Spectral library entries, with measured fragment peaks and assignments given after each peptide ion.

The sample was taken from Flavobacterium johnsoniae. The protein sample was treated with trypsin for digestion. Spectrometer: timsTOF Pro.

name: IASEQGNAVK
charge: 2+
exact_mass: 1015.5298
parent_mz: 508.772
mass_to_charge: [256.089, 346.139, 357.155, 357.185, 371.169, 434.708, 444.673, 481.724, 484.219, 488.273, 488.289, 500.271, 524.050, 616.341, 630.293, 635.292, 665.293, 684.330, 707.993, 714.374, 716.322, 745.390, 777.308, 832.412, 886.418, 903.454]
ab: [31, 24, 27, 12, 13, 25, 26, 26, 33, 29, 46, 29, 20, 47, 12, 25, 22, 15, 15, 9, 30, 100, 14, 50, 15, 44]
annotation: [null, null, null, null, "int. QGNA", null, null, null, null, null, "y5", null, null, "y6", null, null, null, null, null, null, null, "y7", null, "y8", "y9-NH3", "y9"]
Confidence: 99%

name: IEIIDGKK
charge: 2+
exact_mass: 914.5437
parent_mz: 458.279
mass_to_charge: [215.138, 243.131, 243.139, 257.195, 262.082, 283.145, 287.138, 295.127, 301.145, 301.156, 302.096, 312.214, 318.183, 329.616, 332.228, 356.216, 381.120, 422.237, 430.233, 447.258, 478.778, 484.275, 491.224, 529.294, 542.332, 545.326, 547.318, 560.342, 626.387, 637.829, 673.420, 741.283, 747.396, 770.371, 784.457, 786.412, 802.464, 803.426, 806.382, 915.559]
ab: [13, 8, 5, 7, 5, 6, 4, 5, 4, 4, 5, 4, 5, 8, 6, 5, 6, 5, 4, 20, 7, 5, 6, 6, 5, 5, 5, 40, 6, 4, 95, 5, 5, 4, 21, 5, 100, 5, 4, 18]
annotation: ["a2", "b2", null, "y2-H2O", null, null, null, null, null, null, null, null, null, null, "y3", "b3", null, null, "y4-NH3", "y4", null, null, null, null, "y5-H2O", null, null, "y5", null, null, "y6", null, null, null, "y7-H2O", null, "y7", null, null, null]
Confidence: 99%